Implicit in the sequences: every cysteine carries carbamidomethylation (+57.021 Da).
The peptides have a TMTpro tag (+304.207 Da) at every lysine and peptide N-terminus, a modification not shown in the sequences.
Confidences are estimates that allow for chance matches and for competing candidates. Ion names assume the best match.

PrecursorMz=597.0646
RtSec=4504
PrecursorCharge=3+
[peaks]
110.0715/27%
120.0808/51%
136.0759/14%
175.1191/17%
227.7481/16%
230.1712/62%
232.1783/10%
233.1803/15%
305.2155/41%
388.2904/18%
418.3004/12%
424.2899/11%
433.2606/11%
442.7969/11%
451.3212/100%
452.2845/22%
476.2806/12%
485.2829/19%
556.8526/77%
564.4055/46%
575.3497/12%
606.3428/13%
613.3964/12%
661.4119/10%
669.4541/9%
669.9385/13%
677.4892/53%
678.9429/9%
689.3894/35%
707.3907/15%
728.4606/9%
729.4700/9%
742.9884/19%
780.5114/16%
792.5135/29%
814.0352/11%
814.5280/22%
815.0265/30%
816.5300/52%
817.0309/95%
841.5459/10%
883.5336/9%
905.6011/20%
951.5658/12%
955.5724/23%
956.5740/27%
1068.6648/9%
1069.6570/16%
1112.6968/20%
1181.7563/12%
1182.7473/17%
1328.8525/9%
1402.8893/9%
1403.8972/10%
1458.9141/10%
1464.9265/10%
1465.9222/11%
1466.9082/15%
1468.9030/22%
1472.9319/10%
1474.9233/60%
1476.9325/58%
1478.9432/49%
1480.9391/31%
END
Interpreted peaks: 120.0808 imm. F | 305.2155 cleaved tag | 424.2899 a1 | 442.7969 b2++ | 451.3212 y1 | 452.2845 b1 | 556.8526 b4++ | 564.4055 y2 | 613.3964 b5++ | 669.4541 y6++ | 669.9385 b6++ | 677.4892 y3 | 792.5135 y4 | 905.6011 y5 | 1112.6968 b4
Best match: FKLDILK
Assignment confidence: 0.99
Error: +1.4 ppm
Matched intensity: 33%
Bonds covered: 6 of 6
Protein: TBC1 domain family member 4 (TBC1D4, O60343)
Location: 554-560
Taxon: Homo sapiens
Residues the ladder does not order: none

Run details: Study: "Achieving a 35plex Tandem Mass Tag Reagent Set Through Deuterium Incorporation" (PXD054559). The biological source of the sample is Homo sapiens. Sample conditions: material: cells. enzyme=trypsin. Fragmentation was carried out by HCD.